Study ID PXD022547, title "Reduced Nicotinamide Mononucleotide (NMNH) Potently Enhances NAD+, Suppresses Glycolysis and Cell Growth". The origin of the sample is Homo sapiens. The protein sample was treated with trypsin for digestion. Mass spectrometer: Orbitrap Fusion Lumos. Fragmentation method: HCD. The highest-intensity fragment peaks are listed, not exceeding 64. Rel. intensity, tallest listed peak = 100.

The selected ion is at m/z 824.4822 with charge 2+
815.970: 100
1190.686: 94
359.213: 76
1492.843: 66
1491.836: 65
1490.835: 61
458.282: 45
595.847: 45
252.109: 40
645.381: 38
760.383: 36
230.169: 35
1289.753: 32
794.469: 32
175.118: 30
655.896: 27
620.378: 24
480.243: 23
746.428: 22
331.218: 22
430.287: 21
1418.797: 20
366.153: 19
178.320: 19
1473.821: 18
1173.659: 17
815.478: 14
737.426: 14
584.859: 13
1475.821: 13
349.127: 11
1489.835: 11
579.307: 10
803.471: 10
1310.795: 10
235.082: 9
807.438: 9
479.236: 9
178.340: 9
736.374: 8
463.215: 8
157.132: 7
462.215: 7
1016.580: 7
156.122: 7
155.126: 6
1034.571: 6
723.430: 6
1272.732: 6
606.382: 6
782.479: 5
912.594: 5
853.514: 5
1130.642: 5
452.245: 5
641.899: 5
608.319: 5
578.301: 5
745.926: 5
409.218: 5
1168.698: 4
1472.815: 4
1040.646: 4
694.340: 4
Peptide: [TMT6plex]-EVPK[TMT6plex]QQAAYR [99%]
Formula: C68[13C]8H124N18[15N]2O20
Theoretical neutral mass: 1646.9510 Da
Error: -0.7 ppm
Explained intensity: 53%
Source protein: Protein RCC2 (RCC2, Q9P258)
Protein positions: 121-130
Species: Homo sapiens
Measured neutral mass: 1646.950 Da
Stretches of unproven order: P3-K4
Peaks accounted for:
175.12	y1
230.17	tag ion
331.22	a1
359.21	b1
409.22	y3
430.29	a2
458.28	b2
584.86	b6(2+)
595.85	y8(2+)
608.32	y5
620.38	b7(2+)
645.38	y9(2+)
655.90	b8(2+)
736.37	y6
737.43	b9(2+)
782.48	PK[TMT6plex]QQA internal
815.48	p-H2O(2+)
815.97	p-NH3(2+)
853.51	PK[TMT6plex]QQAA internal
912.59	b4
1040.65	b5
1173.66	y8-NH3
1190.69	y8
1272.73	y9-NH3
1289.75	y9
1310.80	b8